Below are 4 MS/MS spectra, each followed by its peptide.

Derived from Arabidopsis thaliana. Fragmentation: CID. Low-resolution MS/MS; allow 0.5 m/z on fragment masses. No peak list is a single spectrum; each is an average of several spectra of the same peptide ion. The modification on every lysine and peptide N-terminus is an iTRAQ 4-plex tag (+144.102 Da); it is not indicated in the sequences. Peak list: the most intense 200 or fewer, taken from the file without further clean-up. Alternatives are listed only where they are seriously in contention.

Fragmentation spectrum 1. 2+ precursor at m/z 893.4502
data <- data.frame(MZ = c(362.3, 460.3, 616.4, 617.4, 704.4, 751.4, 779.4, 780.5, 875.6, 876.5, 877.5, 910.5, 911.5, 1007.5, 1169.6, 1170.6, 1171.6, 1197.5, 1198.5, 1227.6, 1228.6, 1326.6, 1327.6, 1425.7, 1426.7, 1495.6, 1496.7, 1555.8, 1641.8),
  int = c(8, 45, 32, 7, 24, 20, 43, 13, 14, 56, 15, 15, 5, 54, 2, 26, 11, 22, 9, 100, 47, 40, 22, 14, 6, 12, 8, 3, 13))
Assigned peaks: 362.3 (y2); 460.3 (b3); 616.4 (b5); 617.4 (b5 M+1); 704.4 (y5); 751.4 (a6); 779.4 (b6); 780.5 (b6 M+1); 876.5 (y7); 877.5 (y7 M+1); 910.5 (b7); 911.5 (b7 M+1); 1007.5 (y8); 1169.6 (a10); 1170.6 (y9); 1171.6 (y9 M+1); 1197.5 (b10); 1198.5 (b10 M+1); 1227.6 (y10); 1228.6 (y10 M+1); 1326.6 (y11); 1327.6 (y11 M+1); 1425.7 (y12); 1426.7 (y12 M+1); 1495.6 (b13); 1496.7 (b13 M+1)
Candidate sequences:
  SEVVGYMGDDNLAK: 99%
Mods: only the fixed ones; Intensity explained: 96%; Order not fixed by the main ion series: S1-E2, G8-D9, N11-L12

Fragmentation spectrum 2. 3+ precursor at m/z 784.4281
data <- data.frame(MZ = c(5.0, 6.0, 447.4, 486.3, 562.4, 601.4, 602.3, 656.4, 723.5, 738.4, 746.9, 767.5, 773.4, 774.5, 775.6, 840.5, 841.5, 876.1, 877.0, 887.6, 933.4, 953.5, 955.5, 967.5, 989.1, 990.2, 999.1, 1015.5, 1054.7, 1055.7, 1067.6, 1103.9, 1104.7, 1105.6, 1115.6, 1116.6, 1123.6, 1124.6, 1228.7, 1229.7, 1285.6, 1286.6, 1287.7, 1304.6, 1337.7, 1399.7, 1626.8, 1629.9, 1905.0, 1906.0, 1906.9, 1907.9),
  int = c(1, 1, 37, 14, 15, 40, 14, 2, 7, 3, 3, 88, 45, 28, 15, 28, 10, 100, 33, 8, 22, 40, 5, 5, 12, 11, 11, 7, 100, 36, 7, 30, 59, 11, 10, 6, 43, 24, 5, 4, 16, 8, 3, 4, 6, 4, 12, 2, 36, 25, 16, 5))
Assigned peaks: 447.4 (y2); 486.3 (b3); 562.4 (y3); 601.4 (b4); 602.3 (b4 M+1); 773.4 (b6); 774.5 (b6 M+1); 840.5 (y5); 841.5 (y5 M+1); 876.1 (y14(2+)); 933.4 (y15(2+)); 953.5 (y6); 989.1 (y16-H2O(2+)); 1054.7 (y17(2+)); 1115.6 (b9); 1116.6 (b9 M+1); 1123.6 (y8); 1124.6 (y8 M+1); 1228.7 (b10); 1229.7 (b10 M+1); 1285.6 (b11); 1286.6 (b11 M+1); 1337.7 (y10); 1626.8 (b14); 1905.0 (b16); 1906.0 (b16 M+1)
Candidate sequences:
  VLEDGDLQTLGIIDYDKR: 99%
Mods: only the fixed ones; Intensity explained: 65%; Order not fixed by the main ion series: L2-E3, G5-D6, L7-Q8, K17-R18

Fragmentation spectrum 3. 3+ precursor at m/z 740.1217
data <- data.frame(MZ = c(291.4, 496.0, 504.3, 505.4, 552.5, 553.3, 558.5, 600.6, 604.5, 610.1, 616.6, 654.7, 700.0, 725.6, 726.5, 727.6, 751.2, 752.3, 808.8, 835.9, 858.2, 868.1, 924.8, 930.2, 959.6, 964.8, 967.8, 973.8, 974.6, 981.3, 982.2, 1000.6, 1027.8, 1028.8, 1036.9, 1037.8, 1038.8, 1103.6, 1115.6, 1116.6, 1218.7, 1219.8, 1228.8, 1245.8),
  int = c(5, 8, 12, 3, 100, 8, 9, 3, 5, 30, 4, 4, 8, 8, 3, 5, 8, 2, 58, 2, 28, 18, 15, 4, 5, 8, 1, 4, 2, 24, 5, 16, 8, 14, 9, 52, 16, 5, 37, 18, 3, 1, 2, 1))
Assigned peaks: 291.4 (y1); 496.0 (y7(2+)); 504.3 (y4); 505.4 (y4 M+1); 552.5 (y8(2+)); 558.5 (b7(2+)); 610.1 (y9(2+)); 654.7 (y14(3+)); 751.2 (b9(2+)); 808.8 (b10(2+)); 858.2 (b11(2+)); 868.1 (y12(2+)); 924.8 (y13(2+)); 964.8 (b14(2+)); 981.3 (y14(2+)); 1000.6 (b6); 1103.6 (y8); 1115.6 (b7); 1116.6 (b7 M+1); 1218.7 (y9); 1219.8 (y9 M+1); 1228.8 (b8)
Candidate sequences:
  LLIEKDDLKDVAAAK: 99%
Mods: only the fixed ones; Intensity explained: 71%; Order not fixed by the main ion series: E4-D6

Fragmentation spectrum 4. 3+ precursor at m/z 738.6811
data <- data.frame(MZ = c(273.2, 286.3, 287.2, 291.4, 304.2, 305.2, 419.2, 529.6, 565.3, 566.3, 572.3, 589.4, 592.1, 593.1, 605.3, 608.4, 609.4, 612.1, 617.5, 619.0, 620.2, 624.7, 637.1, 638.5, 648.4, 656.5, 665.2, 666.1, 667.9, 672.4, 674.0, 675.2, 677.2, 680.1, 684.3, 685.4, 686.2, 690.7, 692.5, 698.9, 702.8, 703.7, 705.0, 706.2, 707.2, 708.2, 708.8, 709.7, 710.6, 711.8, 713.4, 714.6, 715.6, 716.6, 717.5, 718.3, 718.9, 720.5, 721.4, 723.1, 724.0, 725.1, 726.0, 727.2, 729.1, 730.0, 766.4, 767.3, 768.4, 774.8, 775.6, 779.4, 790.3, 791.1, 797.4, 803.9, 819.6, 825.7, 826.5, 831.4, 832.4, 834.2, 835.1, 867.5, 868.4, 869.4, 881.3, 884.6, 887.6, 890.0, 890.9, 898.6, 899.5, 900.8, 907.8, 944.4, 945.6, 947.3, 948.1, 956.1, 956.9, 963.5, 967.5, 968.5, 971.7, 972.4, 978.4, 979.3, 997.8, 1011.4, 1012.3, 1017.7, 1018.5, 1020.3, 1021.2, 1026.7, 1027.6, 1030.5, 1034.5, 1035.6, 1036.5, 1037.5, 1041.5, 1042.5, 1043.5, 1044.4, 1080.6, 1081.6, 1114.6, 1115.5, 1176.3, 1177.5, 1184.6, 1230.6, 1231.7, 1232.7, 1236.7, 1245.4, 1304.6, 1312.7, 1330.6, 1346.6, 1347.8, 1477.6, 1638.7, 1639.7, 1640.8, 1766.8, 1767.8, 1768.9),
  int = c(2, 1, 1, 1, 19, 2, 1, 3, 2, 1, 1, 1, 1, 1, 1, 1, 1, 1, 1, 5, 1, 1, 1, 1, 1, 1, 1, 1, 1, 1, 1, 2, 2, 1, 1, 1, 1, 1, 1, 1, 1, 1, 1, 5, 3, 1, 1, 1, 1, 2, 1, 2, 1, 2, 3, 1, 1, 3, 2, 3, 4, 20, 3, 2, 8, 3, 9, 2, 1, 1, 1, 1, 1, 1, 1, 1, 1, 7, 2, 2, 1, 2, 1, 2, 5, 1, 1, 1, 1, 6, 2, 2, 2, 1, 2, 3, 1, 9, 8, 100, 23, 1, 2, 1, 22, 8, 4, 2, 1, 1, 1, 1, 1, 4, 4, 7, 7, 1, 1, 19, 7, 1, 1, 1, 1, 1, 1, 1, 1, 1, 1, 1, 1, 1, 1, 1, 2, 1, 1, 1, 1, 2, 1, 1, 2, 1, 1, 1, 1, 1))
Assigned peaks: 304.2 (y2); 619.0 (b9(2+)); 725.1 (b11(2+)); 766.4 (y6); 767.3 (y6 M+1); 868.4 (b6); 869.4 (b6 M+1); 898.6 (b14(2+)); 947.3 (b15-H2O(2+)); 956.1 (b15(2+)); 967.5 (b7); 968.5 (b7 M+1); 971.7 (y16(2+)); 978.4 (y8); 979.3 (y8 M+1); 1236.7 (b9); 1346.6 (y11)
Candidate sequences:
  QYETMAVLRPDMSEDER: 99%
Mods: only the fixed ones; Intensity explained: 45%; Order not fixed by the main ion series: Y2-A6, L8-R9, P10-D11, M12-E14, E16-R17